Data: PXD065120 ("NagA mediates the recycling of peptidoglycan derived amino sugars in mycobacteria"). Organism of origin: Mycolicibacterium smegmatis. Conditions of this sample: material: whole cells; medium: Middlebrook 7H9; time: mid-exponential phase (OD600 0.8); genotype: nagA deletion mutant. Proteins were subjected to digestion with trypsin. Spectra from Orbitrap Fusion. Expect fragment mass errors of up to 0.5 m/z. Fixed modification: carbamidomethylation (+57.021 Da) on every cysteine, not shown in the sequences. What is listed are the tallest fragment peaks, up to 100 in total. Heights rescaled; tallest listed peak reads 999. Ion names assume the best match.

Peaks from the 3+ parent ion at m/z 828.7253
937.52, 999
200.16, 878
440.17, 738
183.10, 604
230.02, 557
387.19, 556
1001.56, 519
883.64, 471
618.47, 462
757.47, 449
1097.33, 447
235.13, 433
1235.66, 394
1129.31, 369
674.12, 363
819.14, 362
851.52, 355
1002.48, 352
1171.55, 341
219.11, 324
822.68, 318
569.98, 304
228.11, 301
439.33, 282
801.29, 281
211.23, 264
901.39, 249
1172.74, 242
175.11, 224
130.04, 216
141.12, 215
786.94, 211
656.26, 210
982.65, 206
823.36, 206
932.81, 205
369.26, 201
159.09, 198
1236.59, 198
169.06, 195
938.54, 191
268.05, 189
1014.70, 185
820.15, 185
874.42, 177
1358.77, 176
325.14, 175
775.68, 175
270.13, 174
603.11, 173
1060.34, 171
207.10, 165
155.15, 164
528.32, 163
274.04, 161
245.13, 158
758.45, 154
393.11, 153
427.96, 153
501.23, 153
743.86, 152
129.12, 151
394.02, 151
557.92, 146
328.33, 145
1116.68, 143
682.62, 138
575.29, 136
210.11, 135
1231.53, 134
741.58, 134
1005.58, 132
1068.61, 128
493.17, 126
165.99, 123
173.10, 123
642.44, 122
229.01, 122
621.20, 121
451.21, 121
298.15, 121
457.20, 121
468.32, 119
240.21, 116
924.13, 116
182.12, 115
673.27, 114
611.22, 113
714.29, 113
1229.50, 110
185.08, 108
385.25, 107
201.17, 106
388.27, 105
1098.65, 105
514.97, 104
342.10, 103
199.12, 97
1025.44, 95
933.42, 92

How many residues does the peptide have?
It has 22 residues.

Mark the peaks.
  175.11 y1 +R
  757.47 y7
  1001.56 y9 +PM(ox)
  569.98 y10 2+ +H
  1235.66 y11 +P
  618.47 y11 2+
  682.62 y12 2+ +Q
  775.68 y13 2+ +W
  819.14 y14 2+ +S
  883.64 y15 2+ +E
  1014.70 y17 2+ +YV
  1129.31 y20 2+ +GGD
  228.11 b2 +QV
  342.10 b4 +GG
  457.20 b5 +D
  674.12 b12 2+
  210.11 b2-H2O
  211.23 b2-NH3
  325.14 b4-NH3
  440.17 b5-NH3
  200.16 a2
  822.68 prec-H2O 3+
  159.09 imm(W)
  758.45 y7 13C
  1002.48 y9 13C
  1236.59 y11 13C

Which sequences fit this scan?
{"QVGGDYVESWQPHPM(ox)PATALER": 0.99}

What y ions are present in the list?
y1, y7, y9, y10, y11, y12, y13, y14, y15, y17 and y20.

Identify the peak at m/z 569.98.
It is y10 2+ at m/z 569.98: the last 10 residues (HPMPATALER), charge 2+.

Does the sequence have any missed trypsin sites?
Count: 0.